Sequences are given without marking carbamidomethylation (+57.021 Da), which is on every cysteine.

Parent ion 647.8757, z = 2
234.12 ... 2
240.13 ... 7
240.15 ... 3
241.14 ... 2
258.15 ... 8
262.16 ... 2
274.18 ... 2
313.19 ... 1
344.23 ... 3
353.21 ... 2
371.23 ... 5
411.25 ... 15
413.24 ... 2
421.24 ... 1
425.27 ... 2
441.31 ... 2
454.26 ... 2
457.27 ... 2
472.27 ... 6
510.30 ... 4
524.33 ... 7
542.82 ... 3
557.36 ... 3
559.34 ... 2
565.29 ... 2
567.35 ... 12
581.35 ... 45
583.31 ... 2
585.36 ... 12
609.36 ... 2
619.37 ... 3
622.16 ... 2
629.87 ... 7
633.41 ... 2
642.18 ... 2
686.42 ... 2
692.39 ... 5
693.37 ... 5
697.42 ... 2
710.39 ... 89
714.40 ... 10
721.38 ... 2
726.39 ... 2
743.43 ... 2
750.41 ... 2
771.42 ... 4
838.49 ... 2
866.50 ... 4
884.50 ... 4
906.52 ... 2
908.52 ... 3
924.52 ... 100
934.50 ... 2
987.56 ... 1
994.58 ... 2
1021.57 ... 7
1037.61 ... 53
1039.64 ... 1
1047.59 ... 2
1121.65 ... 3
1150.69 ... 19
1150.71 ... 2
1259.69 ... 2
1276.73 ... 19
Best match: GSLLK[hydroxyisobutyryl]EGIHVR
Assignment confidence: 90%
Molecular formula: C57H99N17O17
Calculated mass: 1293.7405 Da
Precursor error: -2.8 ppm
Explained intensity: 82%
Bond coverage: 9 of 10
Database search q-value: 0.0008
Observed mass: 1293.737 Da
Termini: one end was not made by the enzyme
Peak labels:
234.12 ... 2 (?)
240.13 ... 7 (b3-H2O)
240.15 ... 3 (?)
241.14 ... 2 (?)
258.15 ... 8 (b3)
262.16 ... 2 (?)
274.18 ... 2 (y2)
313.19 ... 1 (?)
344.23 ... 3 (?)
353.21 ... 2 (b4-H2O)
371.23 ... 5 (b4)
411.25 ... 15 (y3)
413.24 ... 2 (?)
421.24 ... 1 (?)
425.27 ... 2 (?)
441.31 ... 2 (int LLK[hydroxyisobutyryl])
454.26 ... 2 (y7-NH3++)
457.27 ... 2 (int LK[hydroxyisobutyryl]E)
472.27 ... 6 (?)
510.30 ... 4 (y8-H2O++)
524.33 ... 7 (y4)
542.82 ... 3 (?)
557.36 ... 3 (a5)
559.34 ... 2 (?)
565.29 ... 2 (?)
567.35 ... 12 (b5-H2O)
581.35 ... 45 (y5)
583.31 ... 2 (?)
585.36 ... 12 (b5)
609.36 ... 2 (?)
619.37 ... 3 (y10++)
622.16 ... 2 (?)
629.87 ... 7 (?)
633.41 ... 2 (?)
642.18 ... 2 (?)
686.42 ... 2 (?)
692.39 ... 5 (y6-H2O)
693.37 ... 5 (y6-NH3)
697.42 ... 2 (?)
710.39 ... 89 (y6)
714.40 ... 10 (b6)
721.38 ... 2 (?)
726.39 ... 2 (?)
743.43 ... 2 (a7)
750.41 ... 2 (?)
771.42 ... 4 (b7)
838.49 ... 2 (?)
866.50 ... 4 (b8-H2O)
884.50 ... 4 (b8)
906.52 ... 2 (y7-H2O)
908.52 ... 3 (?)
924.52 ... 100 (y7)
934.50 ... 2 (?)
987.56 ... 1 (?)
994.58 ... 2 (?)
1021.57 ... 7 (b9)
1037.61 ... 53 (y8)
1039.64 ... 1 (?)
1047.59 ... 2 (?)
1121.65 ... 3 (?)
1150.69 ... 19 (y9)
1150.71 ... 2 (?)
1259.69 ... 2 (?)
1276.73 ... 19 (?)

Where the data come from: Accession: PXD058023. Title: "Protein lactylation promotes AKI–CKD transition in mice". The sample was taken from Mus musculus. Conditions of this sample: material: kidney. Protease: trypsin. Analysis was carried out on timsTOF Pro. Charge deconvolution was applied to those fragments whose charge was readable.